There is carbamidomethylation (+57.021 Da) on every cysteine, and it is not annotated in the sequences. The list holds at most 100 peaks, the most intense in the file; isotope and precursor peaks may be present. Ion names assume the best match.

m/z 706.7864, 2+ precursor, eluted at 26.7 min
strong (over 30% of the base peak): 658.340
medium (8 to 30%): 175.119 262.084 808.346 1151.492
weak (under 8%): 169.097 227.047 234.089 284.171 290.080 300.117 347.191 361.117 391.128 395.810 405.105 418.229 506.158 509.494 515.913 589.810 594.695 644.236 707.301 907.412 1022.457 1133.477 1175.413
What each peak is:
* 347.191 = y3
* 418.229 = y4
* 808.346 = y7
* 907.412 = y8
* 1022.457 = y9
* 1151.492 = y10
* 262.084 = b2
* 391.128 = b3
* 506.158 = b4
* 1133.477 = y10-18
* 234.089 = a2
* 361.117 = int CEA
* 405.105 = int CED
Proposed peptide: TCEDVTCEAAEK
Reliability: confident, 99%
Modifications: only the fixed ones
Chemical formula: C54H89N15O25S2
Monoisotopic mass: 1411.5595 Da
Error: -0.9 ppm
Matched intensity: 38%
Cleavages seen: 6 of 11
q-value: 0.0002
Species: Salmo salar
Cleavage: one end was not made by the enzyme
Order not shown by the fragments: T1-C2, T6-E8, A10-K12

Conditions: The biological material was derived from Salmo salar. Recorded for this sample: material: blood plasma. Proteins were subjected to digestion with trypsin. Spectra were acquired on Q Exactive.